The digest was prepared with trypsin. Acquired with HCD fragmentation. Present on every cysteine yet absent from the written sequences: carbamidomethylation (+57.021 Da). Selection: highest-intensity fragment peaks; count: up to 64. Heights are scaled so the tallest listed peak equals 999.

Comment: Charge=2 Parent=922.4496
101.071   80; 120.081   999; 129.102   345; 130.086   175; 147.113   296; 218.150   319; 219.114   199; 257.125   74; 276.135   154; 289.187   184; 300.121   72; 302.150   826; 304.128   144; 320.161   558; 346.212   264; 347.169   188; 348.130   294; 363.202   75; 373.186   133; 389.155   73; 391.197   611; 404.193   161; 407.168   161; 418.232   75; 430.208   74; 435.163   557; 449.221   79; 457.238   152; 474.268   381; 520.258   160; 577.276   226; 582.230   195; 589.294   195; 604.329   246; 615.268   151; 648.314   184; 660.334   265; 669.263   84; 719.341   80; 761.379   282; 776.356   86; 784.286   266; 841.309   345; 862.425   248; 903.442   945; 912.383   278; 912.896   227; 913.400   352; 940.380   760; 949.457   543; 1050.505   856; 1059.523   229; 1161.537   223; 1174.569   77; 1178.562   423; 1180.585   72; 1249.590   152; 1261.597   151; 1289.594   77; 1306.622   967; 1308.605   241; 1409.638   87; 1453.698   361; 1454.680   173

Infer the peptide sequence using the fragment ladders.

With a charge of 2+, the precursor at m/z 922.4496 amounts to 1842.885 Da as a neutral molecule.

The y series is read from the C-terminus and starts from water plus a proton (19.018):
y1 147.113: +128.095 = K
y2 218.150: +71.037 = A
y3 289.187: +71.037 = A
y4 346.212: +57.025 = G
y5 474.268: +128.056 = Q
y6 589.294: +115.026 = D
y7 660.334: +71.040 = A
y8 761.379: +101.045 = T
y9 862.425: +101.046 = T
y10 949.457: +87.032 = S
y11 1050.505: +101.048 = T
y12 1178.562: +128.057 = Q
y13 1249.590: +71.028 = A
y14 1306.622: +57.032 = G
y15 1453.698: +147.076 = F
Spacing between the final y ion and MH+: 390.19 = an unassigned stretch

Reading from the N-terminal end, the b series starts at a proton (1.007):
b(n) 320.161: +319.154 = possibly R + Y (order not shown)
b(n) 391.197: +71.036 = A

That gives (319.154 Da)AFGAQTSTTADQGAAK; these steps do not settle the rest.

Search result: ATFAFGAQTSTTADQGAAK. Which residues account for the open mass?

Gap 319.154 -> ATF (319.153)
Its calculated mass is 1842.875 Da, and the precursor gives 1842.885.

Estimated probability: 98%
Peak identities: y1 (147.113) | y2 (218.150) | y3 (289.187) | y4 (346.212) | y5 (474.268) | y6 (589.294) | y7 (660.334) | y8 (761.379) | y9 (862.425) | y10 (949.457) | y11 (1050.505) | y12 (1178.562) | y13 (1249.590) | y14 (1306.622) | y15 (1453.698) | b3 (320.161) | b4 (391.197) | y1-H2O (129.102) | y1-NH3 (130.086) | y5-NH3 (457.238) | y12-NH3 (1161.537) | y14-NH3 (1289.594) | b3-H2O (302.150) | b4-H2O (373.186) | b5-H2O (520.258) | b6-H2O (577.276) | b7-H2O (648.314) | a4 (363.202) | int. FA (219.114) | int. GAQ (257.125) | int. AFG (276.135) | int. AFGA (347.169) | int. FGAQ (404.193) | Imm-Q (101.071) | Imm-F (120.081)